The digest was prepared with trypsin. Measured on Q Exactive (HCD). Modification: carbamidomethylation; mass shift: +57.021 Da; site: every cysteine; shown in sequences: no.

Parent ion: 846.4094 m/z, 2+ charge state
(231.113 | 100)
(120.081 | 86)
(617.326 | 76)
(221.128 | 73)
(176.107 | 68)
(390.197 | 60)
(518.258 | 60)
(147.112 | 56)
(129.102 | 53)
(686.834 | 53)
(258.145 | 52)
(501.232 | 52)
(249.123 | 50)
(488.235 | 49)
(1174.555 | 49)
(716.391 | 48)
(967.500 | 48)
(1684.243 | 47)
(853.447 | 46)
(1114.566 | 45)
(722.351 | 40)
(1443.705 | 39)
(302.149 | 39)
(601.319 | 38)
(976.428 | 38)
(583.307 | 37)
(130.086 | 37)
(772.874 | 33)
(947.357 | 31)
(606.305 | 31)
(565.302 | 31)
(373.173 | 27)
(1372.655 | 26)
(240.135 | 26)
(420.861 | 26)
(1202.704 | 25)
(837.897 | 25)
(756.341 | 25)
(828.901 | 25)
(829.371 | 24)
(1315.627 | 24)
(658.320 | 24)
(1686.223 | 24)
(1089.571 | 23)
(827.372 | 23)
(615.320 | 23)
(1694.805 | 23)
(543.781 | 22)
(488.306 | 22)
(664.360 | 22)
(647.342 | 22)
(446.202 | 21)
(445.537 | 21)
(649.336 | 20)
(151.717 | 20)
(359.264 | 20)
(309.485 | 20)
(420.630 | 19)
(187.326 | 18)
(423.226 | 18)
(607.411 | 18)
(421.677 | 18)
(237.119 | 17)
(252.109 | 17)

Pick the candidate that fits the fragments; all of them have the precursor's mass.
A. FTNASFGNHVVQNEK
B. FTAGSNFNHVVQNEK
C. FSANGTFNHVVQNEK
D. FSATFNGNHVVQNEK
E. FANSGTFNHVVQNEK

B, that is, FTAGSNFNHVVQNEK. Matches among the b and y ions: 13 for A, 18 for B, 11 for C, 10 for D and 11 for E.

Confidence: 99%
What each peak is:
120.081  imm(F)
129.102  y1-H2O
130.086  y1-NH3
147.112  y1
221.128  a2
231.113  b2-H2O
249.123  b2
252.109  NH internal
258.145  y2-H2O
302.149  b3-H2O
373.173  y3-NH3
390.197  y3
446.202  b5-H2O
501.232  y4-NH3
518.258  y4
617.326  y5
658.320  y11++
686.834  y12++
716.391  y6
722.351  y13++
772.874  y14++
837.897  p-NH3++
853.447  y7
967.500  y8
976.428  b9
1114.566  y9
1174.555  b11
1315.627  y11
1372.655  y12
1443.705  y13